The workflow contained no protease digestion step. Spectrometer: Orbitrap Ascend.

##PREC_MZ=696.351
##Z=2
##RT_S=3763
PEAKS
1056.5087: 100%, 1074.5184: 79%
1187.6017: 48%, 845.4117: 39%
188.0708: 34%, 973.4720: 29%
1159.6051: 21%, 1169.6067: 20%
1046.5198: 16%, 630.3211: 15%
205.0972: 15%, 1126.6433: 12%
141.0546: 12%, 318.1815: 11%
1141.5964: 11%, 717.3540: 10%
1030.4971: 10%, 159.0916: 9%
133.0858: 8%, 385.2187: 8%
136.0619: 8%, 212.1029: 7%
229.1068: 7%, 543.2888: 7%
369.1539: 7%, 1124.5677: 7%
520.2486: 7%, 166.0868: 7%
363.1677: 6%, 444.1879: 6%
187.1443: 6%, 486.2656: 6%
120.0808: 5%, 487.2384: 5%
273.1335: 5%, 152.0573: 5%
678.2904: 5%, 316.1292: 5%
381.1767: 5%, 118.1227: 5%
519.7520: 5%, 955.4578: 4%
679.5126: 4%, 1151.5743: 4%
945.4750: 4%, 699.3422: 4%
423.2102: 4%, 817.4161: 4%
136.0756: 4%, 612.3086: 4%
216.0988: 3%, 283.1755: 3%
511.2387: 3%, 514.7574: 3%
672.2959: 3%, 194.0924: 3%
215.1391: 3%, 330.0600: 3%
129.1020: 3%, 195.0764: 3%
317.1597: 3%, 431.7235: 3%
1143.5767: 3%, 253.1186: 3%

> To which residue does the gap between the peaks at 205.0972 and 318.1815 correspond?
The step is 113.0843; leucine or isoleucine (L/I) has residue mass 113.0841 and matches it.

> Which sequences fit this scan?
REVTGSSQQTLW [0.99]

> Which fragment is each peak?
immonium W at 159.0916, int TL-CO at 187.1443, y1 at 205.0972, int TL at 215.1391, int SQ at 216.0988, y2 at 318.1815, b3 at 385.2187, b8(2+) at 423.2102, b4 at 486.2656, b9(2+) at 487.2384, b5 at 543.2888, b6-H2O at 612.3086, b6 at 630.3211, b7-H2O at 699.3422, b7 at 717.3540, a8 at 817.4161, b8 at 845.4117, a9 at 945.4750, b9-H2O at 955.4578, b9 at 973.4720, a10 at 1046.5198, b10-H2O at 1056.5087, b10 at 1074.5184, a11 at 1159.6051, b11 at 1187.6017

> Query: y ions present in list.
y1 and y2.

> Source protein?
Transmembrane channel-like protein 6 (TMC6, Q7Z403), residues 57 to 68.

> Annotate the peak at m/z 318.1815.
You are looking at y2 at m/z 318.1815, which corresponds to the last 2 residues (LW), charge 1+.